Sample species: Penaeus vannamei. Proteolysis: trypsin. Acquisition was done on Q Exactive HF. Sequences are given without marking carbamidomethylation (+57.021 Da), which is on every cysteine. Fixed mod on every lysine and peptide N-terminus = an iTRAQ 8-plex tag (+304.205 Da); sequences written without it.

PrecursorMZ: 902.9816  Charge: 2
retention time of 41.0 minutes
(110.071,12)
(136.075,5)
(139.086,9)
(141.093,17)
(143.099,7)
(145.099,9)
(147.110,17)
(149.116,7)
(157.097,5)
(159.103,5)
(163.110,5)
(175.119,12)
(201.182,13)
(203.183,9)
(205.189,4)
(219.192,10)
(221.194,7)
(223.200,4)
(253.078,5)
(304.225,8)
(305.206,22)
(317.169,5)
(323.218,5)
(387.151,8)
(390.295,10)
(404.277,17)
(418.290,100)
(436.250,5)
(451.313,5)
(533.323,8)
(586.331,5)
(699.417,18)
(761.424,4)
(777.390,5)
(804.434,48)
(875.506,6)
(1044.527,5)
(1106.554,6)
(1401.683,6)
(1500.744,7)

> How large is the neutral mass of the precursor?
1803.949 Da, where the mass equals 2 times (m/z − 1.00728).

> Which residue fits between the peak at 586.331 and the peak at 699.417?
The separation is 113.086, consistent with leucine or isoleucine (L/I) at residue mass 113.084.

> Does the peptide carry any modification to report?
No.

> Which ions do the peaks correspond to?
175.119 y1
404.277 b1
533.323 b2
586.331 y5
699.417 y6
761.424 b4
1044.527 y9
1106.554 b7
1401.683 y12

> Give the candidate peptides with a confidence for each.
VELDTEDLPTNVR
ID confidence: almost certain, 99%